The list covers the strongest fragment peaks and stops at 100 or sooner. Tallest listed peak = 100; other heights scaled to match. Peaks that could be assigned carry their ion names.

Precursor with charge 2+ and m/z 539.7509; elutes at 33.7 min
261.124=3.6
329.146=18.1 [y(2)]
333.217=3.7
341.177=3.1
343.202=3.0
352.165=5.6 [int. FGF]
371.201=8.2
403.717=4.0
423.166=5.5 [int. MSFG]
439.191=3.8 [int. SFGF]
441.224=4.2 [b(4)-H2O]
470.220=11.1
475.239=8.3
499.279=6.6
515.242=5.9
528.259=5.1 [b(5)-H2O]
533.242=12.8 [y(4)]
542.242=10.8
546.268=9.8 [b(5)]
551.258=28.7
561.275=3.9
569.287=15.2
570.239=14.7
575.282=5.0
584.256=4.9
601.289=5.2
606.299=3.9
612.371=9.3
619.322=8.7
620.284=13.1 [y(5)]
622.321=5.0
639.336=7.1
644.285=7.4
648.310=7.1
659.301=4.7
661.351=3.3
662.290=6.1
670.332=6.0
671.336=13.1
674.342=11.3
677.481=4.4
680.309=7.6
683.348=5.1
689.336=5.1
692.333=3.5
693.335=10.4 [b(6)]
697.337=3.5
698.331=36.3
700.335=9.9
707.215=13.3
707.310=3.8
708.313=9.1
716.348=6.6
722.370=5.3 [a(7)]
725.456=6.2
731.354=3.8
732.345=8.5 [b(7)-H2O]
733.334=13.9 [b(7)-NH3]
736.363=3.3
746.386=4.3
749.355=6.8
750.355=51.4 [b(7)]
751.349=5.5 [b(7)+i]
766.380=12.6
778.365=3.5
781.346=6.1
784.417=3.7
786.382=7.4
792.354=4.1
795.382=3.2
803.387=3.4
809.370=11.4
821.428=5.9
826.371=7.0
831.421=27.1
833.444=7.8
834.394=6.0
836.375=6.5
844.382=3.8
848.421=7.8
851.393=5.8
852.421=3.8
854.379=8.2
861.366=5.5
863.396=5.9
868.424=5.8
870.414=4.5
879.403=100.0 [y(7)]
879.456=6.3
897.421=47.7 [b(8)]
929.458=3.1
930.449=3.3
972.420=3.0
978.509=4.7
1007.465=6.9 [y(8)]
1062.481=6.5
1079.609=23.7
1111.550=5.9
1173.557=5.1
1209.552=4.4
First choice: AQKMSFGFY
Confidence: confident
Modifications: none
Calculated monoisotopic mass: 1077.4954 Da
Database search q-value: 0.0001
Source protein: Uncharacterized protein KIAA0930 (KIAA0930, Q6ICG6)
Taxon: Homo sapiens
Observed mass: 1077.487 Da
Order not shown by the fragments: K3-M4

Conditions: Species of origin: Homo sapiens. Recorded for this sample: material: pleural effusion cells; clinical group: epithelioid malignant pleural mesothelioma; extract: HLA class I peptides (W6/32 immunoprecipitation). Digestion: none; peptides measured without protease treatment. Tandem mass spectra were obtained on Bruker Daltonics timsTOF series.